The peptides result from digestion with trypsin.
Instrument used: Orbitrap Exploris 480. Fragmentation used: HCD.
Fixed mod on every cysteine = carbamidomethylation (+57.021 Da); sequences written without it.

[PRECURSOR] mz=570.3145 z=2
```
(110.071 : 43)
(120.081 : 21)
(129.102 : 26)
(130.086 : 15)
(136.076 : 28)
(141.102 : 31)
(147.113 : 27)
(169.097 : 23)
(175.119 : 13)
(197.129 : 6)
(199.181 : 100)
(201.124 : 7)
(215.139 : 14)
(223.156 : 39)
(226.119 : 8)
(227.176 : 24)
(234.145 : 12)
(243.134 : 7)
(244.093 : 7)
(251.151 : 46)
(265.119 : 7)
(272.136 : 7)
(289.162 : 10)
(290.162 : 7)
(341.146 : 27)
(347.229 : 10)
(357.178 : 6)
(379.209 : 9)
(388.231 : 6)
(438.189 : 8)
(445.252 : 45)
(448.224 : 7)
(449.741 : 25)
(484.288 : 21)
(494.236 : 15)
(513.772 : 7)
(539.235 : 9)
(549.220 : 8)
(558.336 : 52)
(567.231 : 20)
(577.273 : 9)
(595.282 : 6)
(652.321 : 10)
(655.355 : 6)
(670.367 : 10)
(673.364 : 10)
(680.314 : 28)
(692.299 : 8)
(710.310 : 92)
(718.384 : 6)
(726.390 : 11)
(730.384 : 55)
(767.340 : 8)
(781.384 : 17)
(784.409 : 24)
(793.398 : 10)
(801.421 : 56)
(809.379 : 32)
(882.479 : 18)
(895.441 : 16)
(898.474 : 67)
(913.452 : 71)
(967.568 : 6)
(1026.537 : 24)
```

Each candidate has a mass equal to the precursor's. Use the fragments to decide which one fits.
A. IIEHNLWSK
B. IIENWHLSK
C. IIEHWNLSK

B - IIENWHLSK. Matching the b and y ions to the spectrum gives 7 for A, 11 for B and 9 for C.

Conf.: confident
Peak annotations:
  199.181 a2
  913.452 y7
  110.071 immonium H
  147.113 y1
  129.102 y1-18
  784.409 y6
  227.176 b2
  1026.537 y8
  484.288 y4
  567.231 internal-ENWH
  895.441 y7-18
  130.086 y1-17
  234.145 y2
  347.229 y3
  793.398 b6
  670.367 y5
  438.189 internal-NWH
  513.772 y8^2+
  448.224 y7-18^2+
  357.178 internal-IEN
Probable co-eluting peptide: HIGADTDVPAGDIGVGGR (3+), giving y1 175.119, b2 251.151, y3 289.162, b4 379.209, y4 388.231, y5 445.252, b5 494.236, y6 558.336, b6 595.282, y7 673.364, b7 710.310, y8 730.384, y9 801.421, b8 809.379, y10 898.474